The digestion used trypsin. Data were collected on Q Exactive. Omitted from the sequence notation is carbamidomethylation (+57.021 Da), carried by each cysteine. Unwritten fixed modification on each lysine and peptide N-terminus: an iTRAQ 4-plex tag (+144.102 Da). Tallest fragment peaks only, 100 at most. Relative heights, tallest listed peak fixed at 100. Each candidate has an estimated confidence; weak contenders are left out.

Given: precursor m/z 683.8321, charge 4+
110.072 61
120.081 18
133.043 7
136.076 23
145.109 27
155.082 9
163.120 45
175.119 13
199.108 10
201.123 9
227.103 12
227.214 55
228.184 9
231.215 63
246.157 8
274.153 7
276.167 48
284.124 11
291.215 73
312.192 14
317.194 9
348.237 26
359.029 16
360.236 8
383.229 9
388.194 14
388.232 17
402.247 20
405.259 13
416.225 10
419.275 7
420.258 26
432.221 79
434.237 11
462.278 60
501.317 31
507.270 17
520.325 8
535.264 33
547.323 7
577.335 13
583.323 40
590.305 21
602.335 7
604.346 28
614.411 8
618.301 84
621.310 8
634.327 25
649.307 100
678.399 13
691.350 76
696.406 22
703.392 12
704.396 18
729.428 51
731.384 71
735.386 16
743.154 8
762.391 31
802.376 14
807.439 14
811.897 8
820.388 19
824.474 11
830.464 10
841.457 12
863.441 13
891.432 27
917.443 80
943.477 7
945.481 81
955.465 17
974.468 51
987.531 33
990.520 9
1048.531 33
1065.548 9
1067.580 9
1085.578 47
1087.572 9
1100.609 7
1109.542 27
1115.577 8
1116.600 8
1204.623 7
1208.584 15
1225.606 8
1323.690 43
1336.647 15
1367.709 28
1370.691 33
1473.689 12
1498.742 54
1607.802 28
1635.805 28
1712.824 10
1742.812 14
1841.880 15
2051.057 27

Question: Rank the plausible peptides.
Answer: ENFNIEVCSLCHPFYTGTQK [very strong, 99%]

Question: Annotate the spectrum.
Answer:
  110.072 imm. H
  120.081 imm. F
  133.043 imm. C(cam)
  136.076 imm. Y
  145.109 intact tag
  246.157 a1+
  274.153 b1+
  291.215 y1+
  388.194 b2+
  402.247 y2-NH3+
  419.275 y2+
  507.270 a3+
  520.325 y3+
  535.264 b3+
  577.335 y4+
  621.310 a4+
  649.307 b4+
  678.399 y5+
  762.391 b5+
  820.388 y19+++
  841.457 y6+
  863.441 a6+
  891.432 b6+
  1067.580 y8-H2O+
  1085.578 y8+
  1204.623 y9-H2O+
  1742.812 y13+
  1841.880 y14+